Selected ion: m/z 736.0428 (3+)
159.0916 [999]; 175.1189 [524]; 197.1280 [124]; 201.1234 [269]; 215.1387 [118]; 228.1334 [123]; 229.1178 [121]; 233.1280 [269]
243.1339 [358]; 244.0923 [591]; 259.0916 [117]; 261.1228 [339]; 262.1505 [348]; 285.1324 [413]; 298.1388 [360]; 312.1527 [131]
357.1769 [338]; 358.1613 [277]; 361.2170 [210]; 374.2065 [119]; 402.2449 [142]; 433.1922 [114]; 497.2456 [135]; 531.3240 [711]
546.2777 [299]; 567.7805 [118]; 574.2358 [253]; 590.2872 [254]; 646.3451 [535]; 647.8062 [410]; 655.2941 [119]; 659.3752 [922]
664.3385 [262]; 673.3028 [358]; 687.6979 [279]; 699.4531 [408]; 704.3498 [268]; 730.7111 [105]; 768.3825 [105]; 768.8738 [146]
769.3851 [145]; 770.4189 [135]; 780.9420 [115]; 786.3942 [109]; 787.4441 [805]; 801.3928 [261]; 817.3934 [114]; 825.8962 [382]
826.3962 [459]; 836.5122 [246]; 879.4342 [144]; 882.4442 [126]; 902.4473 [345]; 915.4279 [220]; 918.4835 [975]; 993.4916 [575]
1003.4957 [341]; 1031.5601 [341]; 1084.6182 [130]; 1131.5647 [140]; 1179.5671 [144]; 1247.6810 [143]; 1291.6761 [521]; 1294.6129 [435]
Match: DSIEEVIEPYLMQQGLVSR, 99%
Modified residues: none; Molecular formula: C96H156N24O33S; Precursor error: +3.5 ppm; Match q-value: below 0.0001; Protein's organism: Paracoccus denitrificans
Identified fragments: 175.1189 is y1; 262.1505 is y2; 298.1388 is b3-H2O; 358.1613 is internal-EEV; 361.2170 is y3; 374.2065 is internal-PYL; 531.3240 is y5; 574.2358 is b5; 646.3451 is y11++; 655.2941 is b6-H2O; 659.3752 is y6; 673.3028 is b6; 768.3825 is b7-H2O; 770.4189 is y7-NH3; 786.3942 is b7; 787.4441 is y7; 915.4279 is b8; 918.4835 is y8; 1031.5601 is y9; 1291.6761 is y11

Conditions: Species sampled: Paracoccus denitrificans SD1. The sample: material: cells. The digestion used trypsin. Spectra were acquired by HCD fragmentation; the instrument was Orbitrap Exploris 480.